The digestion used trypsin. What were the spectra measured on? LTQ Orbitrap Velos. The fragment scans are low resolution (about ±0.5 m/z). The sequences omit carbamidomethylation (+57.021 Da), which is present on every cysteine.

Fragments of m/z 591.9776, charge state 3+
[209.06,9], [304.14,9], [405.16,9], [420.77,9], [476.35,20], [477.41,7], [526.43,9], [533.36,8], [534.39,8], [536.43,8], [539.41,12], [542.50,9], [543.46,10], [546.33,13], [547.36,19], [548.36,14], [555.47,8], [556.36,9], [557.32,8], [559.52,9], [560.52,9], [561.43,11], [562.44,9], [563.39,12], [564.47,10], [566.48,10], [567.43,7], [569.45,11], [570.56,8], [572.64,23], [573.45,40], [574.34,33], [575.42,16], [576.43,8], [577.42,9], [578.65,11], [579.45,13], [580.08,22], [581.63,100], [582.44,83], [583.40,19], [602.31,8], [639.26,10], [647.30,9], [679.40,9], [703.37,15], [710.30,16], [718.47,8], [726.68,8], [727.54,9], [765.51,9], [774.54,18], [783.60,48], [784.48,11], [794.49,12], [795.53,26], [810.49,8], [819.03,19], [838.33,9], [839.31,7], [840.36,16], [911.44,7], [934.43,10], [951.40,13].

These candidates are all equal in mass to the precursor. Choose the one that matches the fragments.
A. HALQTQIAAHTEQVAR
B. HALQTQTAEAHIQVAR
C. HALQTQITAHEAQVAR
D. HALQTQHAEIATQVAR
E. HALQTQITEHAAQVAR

A fits best. The matched b and y ions number 13 for A, 8 for B, 7 for C, 7 for D and 7 for E.

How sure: very high
Identified fragments: 602.31 y5; 703.37 y6 +T; 840.36 y7 +H; 911.44 y8 +A; 726.68 y13++; 783.60 y14++ +L; 819.03 y15++ +A; 209.06 b2 +HA; 679.40 b6; 934.43 b9 +IAA; 536.43 b10++ +H; 304.14 b3-H2O; 533.36 b5-H2O